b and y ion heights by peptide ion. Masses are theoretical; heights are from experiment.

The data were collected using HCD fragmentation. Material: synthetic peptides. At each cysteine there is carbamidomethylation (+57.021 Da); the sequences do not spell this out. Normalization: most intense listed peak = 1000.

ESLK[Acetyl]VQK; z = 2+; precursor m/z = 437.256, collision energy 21
{147.113, 390} "y1"
{217.082, 70} "b2"
{272.676, 80} "y4(2+)"
{275.171, 480} "y2"
{329.218, 250} "y5(2+)"
{330.166, 50} "b3"
{372.734, 220} "y6(2+)"
{374.240, 1000} "y3"
{500.271, 40} "b4"
{544.345, 560} "y4"
{599.340, 40} "b5"
{657.429, 220} "y5"
{727.398, 50} "b6"
{744.461, 100} "y6"

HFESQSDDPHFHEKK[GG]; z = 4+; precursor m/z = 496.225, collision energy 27
{251.108, 10} "b4(2+)"
{261.156, 80} "y1"
{285.135, 220} "b2"
{315.138, 20} "b5(2+)"
{346.182, 140} "y7(3+)"
{358.654, 30} "b6(2+)"
{389.251, 50} "y2"
{401.714, 20} "y5(2+)"
{414.177, 220} "b3"
{451.878, 40} "y10(3+)"
{470.243, 140} "y6(2+)"
{501.209, 260} "b4"
{518.770, 1000} "y7(2+)"
{576.283, 160} "y8(2+)"
{629.268, 160} "b5"
{633.797, 330} "y9(2+)"
{655.352, 90} "y4"
{677.313, 1000} "y10(2+)"
{716.300, 20} "b6"
{802.421, 80} "y5"
{831.327, 20} "b7"
{861.369, 10} "b14(2+)"
{939.480, 10} "y6"
{946.354, 80} "b8"

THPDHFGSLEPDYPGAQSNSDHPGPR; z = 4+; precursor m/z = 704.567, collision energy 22
{239.114, 474} "b2"
{440.191, 53} "b8(2+)"
{440.541, 105} "y13(3+)"
{496.733, 105} "b9(2+)"
{561.254, 947} "b10(2+)"
{565.589, 579} "y16(3+)"
{660.308, 368} "y13(2+)"
{667.294, 53} "b12(2+)"
{741.840, 105} "y14(2+)"
{748.826, 105} "b13(2+)"
{847.880, 1000} "y16(2+)"
{859.718, 631} "y24(3+)"
{912.401, 105} "y17(2+)"
{1121.501, 158} "b10"

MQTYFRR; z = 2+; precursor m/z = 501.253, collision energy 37
{175.119, 1000} "y1"
{260.106, 490} "b2"
{321.180, 70} "y4(2+)"
{331.220, 40} "y2"
{361.154, 160} "b3"
{371.703, 170} "y5(2+)"
{435.733, 300} "y6(2+)"
{478.288, 80} "y3"
{524.217, 20} "b4"
{641.352, 100} "y4"
{742.399, 260} "y5"
{827.387, 90} "b6"
{870.458, 50} "y6"

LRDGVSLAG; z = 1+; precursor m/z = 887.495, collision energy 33
{270.192, 480} "b2"
{385.219, 1000} "b3"
{442.241, 240} "b4"
{541.309, 170} "b5"
{741.425, 160} "b7"
{812.462, 290} "b8"

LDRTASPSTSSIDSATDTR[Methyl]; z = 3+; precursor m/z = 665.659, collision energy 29
{189.135, 40} "y1"
{229.118, 30} "b2"
{290.182, 190} "y2"
{322.672, 20} "b6(2+)"
{371.198, 50} "b7(2+)"
{405.209, 80} "y3"
{414.714, 20} "b8(2+)"
{446.722, 10} "y8(2+)"
{465.238, 80} "b9(2+)"
{506.257, 260} "y4"
{508.754, 50} "b10(2+)"
{552.270, 40} "b11(2+)"
{557.304, 50} "b5"
{577.294, 230} "y5"
{608.812, 10} "b12(2+)"
{644.336, 290} "b6"
{664.326, 400} "y6"
{666.326, 150} "b13(2+)"
{676.320, 10} "y13(2+)"
{779.353, 1000} "y7"
{828.421, 120} "b8"
{892.437, 220} "y8"
{929.469, 140} "b9"
{979.469, 150} "y9"
{1016.501, 80} "b10"
{1066.501, 70} "y10"
{1103.533, 210} "b11"
{1216.617, 10} "b12"

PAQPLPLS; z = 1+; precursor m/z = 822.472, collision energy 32
{169.097, 100} "b2"
{297.156, 1000} "b3"
{316.187, 780} "y3"
{394.208, 360} "b4"
{429.271, 70} "y4"
{507.293, 400} "b5"
{526.324, 260} "y5"
{717.429, 40} "b7"